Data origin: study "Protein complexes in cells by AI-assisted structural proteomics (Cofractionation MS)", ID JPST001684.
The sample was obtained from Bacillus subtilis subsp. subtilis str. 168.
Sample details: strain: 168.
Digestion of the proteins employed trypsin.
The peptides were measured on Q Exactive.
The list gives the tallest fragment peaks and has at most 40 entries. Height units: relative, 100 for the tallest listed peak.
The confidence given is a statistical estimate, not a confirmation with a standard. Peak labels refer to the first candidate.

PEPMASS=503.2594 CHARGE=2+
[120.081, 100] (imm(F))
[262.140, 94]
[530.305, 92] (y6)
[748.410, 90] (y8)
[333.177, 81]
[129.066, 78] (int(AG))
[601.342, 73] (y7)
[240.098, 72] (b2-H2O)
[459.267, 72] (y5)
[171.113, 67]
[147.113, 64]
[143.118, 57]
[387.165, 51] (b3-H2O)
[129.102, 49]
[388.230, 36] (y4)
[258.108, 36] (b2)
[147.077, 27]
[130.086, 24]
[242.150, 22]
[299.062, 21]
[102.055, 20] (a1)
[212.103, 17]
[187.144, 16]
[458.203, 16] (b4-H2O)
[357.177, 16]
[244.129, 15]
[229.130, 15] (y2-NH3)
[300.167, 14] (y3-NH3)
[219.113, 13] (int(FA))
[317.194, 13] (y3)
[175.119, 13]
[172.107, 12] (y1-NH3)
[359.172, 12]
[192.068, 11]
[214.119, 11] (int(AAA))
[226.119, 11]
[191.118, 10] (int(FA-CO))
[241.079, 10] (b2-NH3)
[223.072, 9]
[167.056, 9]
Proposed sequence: EQFAAAAAGR(+14.02) - more likely than not, 70%
Neutral mass: 1004.504 Da